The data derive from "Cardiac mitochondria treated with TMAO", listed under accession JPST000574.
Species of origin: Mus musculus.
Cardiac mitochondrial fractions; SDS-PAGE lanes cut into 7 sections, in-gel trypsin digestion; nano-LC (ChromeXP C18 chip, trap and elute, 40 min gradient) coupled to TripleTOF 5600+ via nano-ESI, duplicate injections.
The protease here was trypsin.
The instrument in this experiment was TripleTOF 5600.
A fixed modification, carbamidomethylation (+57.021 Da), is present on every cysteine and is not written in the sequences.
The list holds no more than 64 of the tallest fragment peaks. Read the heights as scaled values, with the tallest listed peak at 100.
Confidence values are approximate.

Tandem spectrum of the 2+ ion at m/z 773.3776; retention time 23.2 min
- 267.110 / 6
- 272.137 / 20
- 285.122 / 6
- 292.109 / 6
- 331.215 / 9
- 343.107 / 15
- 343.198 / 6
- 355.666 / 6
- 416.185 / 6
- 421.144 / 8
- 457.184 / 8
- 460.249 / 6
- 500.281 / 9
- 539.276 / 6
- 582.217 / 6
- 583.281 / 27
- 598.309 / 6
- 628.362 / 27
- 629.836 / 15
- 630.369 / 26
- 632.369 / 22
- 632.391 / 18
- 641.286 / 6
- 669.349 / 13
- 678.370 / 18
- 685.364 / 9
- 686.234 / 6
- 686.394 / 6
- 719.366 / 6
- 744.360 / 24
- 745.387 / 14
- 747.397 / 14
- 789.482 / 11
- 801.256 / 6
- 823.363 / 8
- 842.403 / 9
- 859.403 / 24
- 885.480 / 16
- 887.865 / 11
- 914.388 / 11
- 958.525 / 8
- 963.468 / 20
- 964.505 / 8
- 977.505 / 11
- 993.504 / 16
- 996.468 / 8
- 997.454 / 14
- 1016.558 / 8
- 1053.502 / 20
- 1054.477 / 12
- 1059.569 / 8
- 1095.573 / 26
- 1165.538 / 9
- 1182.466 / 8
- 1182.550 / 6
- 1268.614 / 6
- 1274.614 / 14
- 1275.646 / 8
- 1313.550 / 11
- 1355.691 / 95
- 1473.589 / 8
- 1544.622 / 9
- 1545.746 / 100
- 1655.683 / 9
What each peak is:
ion	m/z
b2	272.137
b5	583.281
y6	632.369
y7	747.397
b8	914.388
y9	963.468
y12	1274.614
p	1545.746
Peptide call: RDPVDTDDTATALR [probable]
Formula: C62H104N20O26; Monoisotopic mass: 1544.7431 Da; Mass error: -1.6 ppm; Matched intensity: 25%; Residues the ladder does not order: R1-D2, P3-D5, T6-D7, T9-R14